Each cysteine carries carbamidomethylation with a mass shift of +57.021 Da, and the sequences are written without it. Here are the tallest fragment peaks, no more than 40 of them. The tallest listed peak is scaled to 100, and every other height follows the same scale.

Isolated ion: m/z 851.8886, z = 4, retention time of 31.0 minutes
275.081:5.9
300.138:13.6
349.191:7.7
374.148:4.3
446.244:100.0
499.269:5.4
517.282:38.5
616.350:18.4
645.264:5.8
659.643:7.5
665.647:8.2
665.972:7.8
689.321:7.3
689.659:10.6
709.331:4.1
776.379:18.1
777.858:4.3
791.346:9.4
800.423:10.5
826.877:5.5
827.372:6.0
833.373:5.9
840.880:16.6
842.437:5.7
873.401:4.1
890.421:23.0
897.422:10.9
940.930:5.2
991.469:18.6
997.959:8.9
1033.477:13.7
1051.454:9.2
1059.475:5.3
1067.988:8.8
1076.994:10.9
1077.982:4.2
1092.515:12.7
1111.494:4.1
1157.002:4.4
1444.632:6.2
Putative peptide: MGVNQDKYDAANHHVISNASCTTNCVAPMAK
Estimated confidence: high
Other possibilities: -
Mods: only the fixed ones; Matched intensity: 84%; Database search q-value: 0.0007; Protein's organism: Streptomyces peucetius; Observed mass: 3403.525 Da; Stretches of unproven order: M1-D6, K7-D9, A10-H13, M29-K31
Explained peaks: 275.081: internal-NC, 300.138: internal-APM, 349.191: y3, 374.148: internal-NCV, 446.244: y4, 517.282: y5, 616.350: y6, 645.264: b6, 665.647: b18+++, 689.321: b19+++, 689.659: b19+++ isotope, 776.379: y7, 791.346: b14++, 840.880: b15++, 873.401: y8-NH3, 890.421: y8, 897.422: b16++, 940.930: b17++, 991.469: y9, 997.959: b18++, 1033.477: b19++, 1051.454: b9, 1067.988: b20-H2O++, 1076.994: b20++, 1092.515: y10, 1157.002: b21++, 1444.632: b13

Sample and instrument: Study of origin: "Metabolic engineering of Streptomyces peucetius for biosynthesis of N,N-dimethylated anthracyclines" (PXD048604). The sample was obtained from Streptomyces peucetius subsp. caesius. The protease here was trypsin. Instrument: Q Exactive HF; fragmentation: HCD.